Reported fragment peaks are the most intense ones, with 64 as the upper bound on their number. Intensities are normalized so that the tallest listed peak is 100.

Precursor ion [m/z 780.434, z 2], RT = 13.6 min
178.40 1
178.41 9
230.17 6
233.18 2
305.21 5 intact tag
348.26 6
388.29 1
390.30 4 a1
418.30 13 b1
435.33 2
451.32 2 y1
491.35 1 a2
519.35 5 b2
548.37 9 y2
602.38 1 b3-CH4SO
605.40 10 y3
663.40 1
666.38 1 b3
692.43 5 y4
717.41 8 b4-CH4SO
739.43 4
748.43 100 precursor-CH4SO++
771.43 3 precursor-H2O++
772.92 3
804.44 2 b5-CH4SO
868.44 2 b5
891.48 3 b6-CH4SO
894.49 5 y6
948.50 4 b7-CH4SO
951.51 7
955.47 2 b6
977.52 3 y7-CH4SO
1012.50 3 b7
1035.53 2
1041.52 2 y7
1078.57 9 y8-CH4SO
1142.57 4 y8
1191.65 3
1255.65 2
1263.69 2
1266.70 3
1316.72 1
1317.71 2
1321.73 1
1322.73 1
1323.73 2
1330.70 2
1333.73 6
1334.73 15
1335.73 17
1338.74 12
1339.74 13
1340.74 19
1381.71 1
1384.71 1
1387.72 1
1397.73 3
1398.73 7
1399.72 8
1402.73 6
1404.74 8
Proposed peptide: (tmtpro)-LTM(ox)DSSGPK(tmtpro) - 99%
Modified residues: a TMTpro tag on the N-terminus, oxidation on M3 and a TMTpro tag on K9
Monoisotopic mass: 1558.8522 Da
Explained intensity: 53%
Backbone bonds with an ion: 7 of 8
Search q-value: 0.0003
Source protein: Stress-70 protein, mitochondrial (HSPA9, P38646)
Taxon: Homo sapiens
Neutral mass: 1558.853 Da
Cleavage: one end was not made by the enzyme
Residues the ladder does not order: D4-S5

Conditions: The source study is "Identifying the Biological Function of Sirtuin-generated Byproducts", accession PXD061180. The analysed material came from Homo sapiens. Recorded for this sample: strain: HCT116; material: cell lysate; extract: soluble fraction after 48-58 °C heat gradient; multiplexed treatments: water control, O-acetyl-ADP-ribose, ADP-ribose, nicotinamide, NAD, AMP (1 mM each). Enzyme used for proteolysis: trypsin. Fragmentation: HCD; instrument: Orbitrap Fusion Lumos.